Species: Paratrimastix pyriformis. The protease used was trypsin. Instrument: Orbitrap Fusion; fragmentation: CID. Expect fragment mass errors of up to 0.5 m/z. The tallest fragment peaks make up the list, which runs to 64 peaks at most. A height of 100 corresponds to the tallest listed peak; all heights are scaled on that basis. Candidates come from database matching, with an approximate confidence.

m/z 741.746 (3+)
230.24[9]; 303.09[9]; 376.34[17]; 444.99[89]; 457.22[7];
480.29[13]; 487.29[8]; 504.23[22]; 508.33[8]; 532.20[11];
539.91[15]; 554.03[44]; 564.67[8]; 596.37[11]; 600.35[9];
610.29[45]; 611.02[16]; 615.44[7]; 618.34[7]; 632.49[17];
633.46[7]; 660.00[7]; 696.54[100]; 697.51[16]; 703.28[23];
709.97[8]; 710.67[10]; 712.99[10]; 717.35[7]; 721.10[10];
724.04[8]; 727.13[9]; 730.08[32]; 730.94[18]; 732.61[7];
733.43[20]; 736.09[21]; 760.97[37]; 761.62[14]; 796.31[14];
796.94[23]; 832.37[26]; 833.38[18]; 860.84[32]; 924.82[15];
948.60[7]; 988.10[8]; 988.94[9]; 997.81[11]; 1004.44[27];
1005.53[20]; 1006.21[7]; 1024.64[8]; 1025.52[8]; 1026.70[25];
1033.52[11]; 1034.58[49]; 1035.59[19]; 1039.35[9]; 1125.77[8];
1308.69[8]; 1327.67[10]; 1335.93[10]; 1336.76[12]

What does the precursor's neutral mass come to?
Taking the proton mass 1.00728 off the m/z and then multiplying by 3 gives 2222.216 Da.

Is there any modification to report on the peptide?
Yes, the peptide carries a TMT 6/10/11-plex tag on the N-terminus, a TMT 6/10/11-plex tag on K3 and a TMT 6/10/11-plex tag on K14.

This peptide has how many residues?
Residue count: 14.

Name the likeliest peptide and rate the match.
#1 [+229.1629]-GEK[+229.1629]DAFIGDEAQQK[+229.1629] [99%]

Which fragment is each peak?
y1 376.34, y2 504.23, y4 703.28, y5 832.37, y7 1004.44, b4^2 444.99, b5^2 480.29, b6^2 554.03, b7^2 610.29, b9^2 696.54, b10^2 760.97, b11^2 796.31, b12^2 860.84, b13^2 924.82, y2-17 487.29, y3-17 615.44, y5 iso1 833.38, y7 iso1 1005.53

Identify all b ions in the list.
b4, b5, b6, b7, b9, b10, b11, b12 and b13.